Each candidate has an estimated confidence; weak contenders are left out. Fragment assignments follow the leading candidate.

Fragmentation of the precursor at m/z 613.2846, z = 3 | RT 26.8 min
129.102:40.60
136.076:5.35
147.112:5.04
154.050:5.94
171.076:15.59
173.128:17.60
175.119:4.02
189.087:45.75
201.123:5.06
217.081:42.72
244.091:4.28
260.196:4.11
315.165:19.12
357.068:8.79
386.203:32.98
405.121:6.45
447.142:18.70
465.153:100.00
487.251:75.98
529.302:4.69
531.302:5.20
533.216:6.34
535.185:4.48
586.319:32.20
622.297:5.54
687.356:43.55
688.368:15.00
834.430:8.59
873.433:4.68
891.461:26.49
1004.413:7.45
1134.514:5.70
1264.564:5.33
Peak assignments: 487.251 -> y5+, 189.087 -> a2+, 687.356 -> y7+, 217.081 -> b2+, 129.102 -> y1-H2O+, 386.203 -> y4+, 586.319 -> y6+, 891.461 -> y9+, 315.165 -> y3+, 173.128 -> int TV-CO, 834.430 -> y8+, 1004.413 -> b9+, 201.123 -> int TV, 147.112 -> y1+, 873.433 -> y9-H2O+, 244.091 -> int EN
Rank 1: SEETKENEGFTVTAE[-18.0106]GK, probability 85%
PTMs: dehydration on E15
Molecular formula: C77H120N20O32
Precursor error: -3.1 ppm
Matched intensity: 65%
Cleavages seen: 9 of 16
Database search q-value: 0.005
From protein: Complement C3 (C3, P01024)
Observed mass: 1836.832 Da
Order taken from the database: S1-E2, E3-E8, E15-G16

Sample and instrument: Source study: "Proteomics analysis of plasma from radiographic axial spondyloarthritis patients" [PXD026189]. Taxon: Homo sapiens. Sample details: material: depleted plasma; time: baseline; treatment: none (pre-treatment); clinical group: axial spondyloarthritis, non-responder. The digest was prepared with trypsin. Instrument for these spectra: Q Exactive HF.